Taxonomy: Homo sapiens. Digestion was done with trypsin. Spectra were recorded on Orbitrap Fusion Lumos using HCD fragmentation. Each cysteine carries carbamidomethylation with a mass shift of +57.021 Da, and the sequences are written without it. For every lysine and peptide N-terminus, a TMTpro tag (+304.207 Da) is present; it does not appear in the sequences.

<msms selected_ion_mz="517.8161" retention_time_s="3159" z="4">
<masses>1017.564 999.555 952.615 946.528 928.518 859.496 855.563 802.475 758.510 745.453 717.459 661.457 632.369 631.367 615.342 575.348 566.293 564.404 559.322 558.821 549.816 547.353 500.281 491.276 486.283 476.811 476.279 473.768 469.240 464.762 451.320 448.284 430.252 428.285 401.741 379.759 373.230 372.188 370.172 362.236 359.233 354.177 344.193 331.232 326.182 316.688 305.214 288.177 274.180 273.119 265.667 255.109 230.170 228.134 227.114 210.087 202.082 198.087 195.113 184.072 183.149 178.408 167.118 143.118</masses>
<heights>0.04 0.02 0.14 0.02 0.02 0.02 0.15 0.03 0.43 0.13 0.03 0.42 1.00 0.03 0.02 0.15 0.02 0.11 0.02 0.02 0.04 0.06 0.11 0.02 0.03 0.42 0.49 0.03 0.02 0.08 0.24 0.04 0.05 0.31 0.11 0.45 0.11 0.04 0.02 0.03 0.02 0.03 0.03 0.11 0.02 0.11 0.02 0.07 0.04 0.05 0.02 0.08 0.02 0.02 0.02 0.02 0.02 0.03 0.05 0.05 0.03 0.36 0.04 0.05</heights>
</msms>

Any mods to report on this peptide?
No, nothing to report.

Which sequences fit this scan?
- GNVGIGGSAVPPPPIK | confident, 99%

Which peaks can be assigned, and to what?
167.118 → internal PP-CO
184.072 → internal GGS-H2O
195.113 → internal PP
202.082 → internal GGS
228.134 → internal GIG
273.119 → internal GGSA
305.214 → cleaved tag
331.232 → y3^2
362.236 → b1
379.759 → y4^2
428.285 → y5^2
448.284 → a2
451.320 → y1
476.279 → b2
476.811 → y6^2
547.353 → a3
564.404 → y2
575.348 → b3
615.342 → b4-NH3
632.369 → b4
661.457 → y3
717.459 → a5
745.453 → b5
758.510 → y4
802.475 → b6
855.563 → y5
859.496 → b7
928.518 → b8-H2O
946.528 → b8
952.615 → y6
999.555 → b9-H2O
1017.564 → b9

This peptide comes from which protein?
YTH domain-containing family protein 3 (YTHDF3, Q7Z739), residues 256 to 271.

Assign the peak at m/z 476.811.
m/z 476.811 represents y6^2, namely the last 6 residues (PPPPIK), charge 2+.

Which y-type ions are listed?
y1, y2, y3, y4, y5 and y6.